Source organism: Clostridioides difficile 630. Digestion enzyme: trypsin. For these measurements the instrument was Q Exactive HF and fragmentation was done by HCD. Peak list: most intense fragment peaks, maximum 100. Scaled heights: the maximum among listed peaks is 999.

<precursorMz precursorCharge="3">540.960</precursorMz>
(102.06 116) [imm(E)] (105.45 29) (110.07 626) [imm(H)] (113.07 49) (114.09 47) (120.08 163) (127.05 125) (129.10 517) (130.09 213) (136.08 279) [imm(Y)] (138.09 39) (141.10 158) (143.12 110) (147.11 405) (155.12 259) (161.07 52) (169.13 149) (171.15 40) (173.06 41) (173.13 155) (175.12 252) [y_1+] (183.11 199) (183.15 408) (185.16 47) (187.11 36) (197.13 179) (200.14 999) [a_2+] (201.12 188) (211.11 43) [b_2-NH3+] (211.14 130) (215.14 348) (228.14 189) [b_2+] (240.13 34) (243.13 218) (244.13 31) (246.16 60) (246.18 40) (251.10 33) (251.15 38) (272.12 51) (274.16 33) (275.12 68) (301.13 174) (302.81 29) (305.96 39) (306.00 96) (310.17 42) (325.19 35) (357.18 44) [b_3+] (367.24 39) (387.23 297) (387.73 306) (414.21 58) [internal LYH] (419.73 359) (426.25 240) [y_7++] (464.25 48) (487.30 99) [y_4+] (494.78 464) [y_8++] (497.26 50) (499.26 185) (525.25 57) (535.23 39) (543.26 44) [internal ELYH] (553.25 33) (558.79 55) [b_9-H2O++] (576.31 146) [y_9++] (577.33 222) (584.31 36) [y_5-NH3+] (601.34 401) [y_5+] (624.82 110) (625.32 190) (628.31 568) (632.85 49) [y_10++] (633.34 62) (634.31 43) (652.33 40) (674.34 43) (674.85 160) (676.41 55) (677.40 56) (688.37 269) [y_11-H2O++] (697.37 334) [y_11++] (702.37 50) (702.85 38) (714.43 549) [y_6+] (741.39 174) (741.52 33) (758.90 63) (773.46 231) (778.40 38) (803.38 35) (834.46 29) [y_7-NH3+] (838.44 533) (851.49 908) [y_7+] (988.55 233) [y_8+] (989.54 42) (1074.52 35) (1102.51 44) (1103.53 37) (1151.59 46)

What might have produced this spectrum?
NIELYHHINQALR [very high, 99%]

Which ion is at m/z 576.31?
m/z 576.31 = y_9++; the last 9 residues (YHHINQALR), charge 2+.

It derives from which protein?
Protein translocase subunit SecA 2 (secA2, Q183M9), residues 282 to 294.

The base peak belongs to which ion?
The peak at m/z 200.14 comes from a_2+, that is, the first 2 residues (NI), charge 1+, minus CO.

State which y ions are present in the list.
y1, y4, y5, y6, y7, y8, y9, y10 and y11.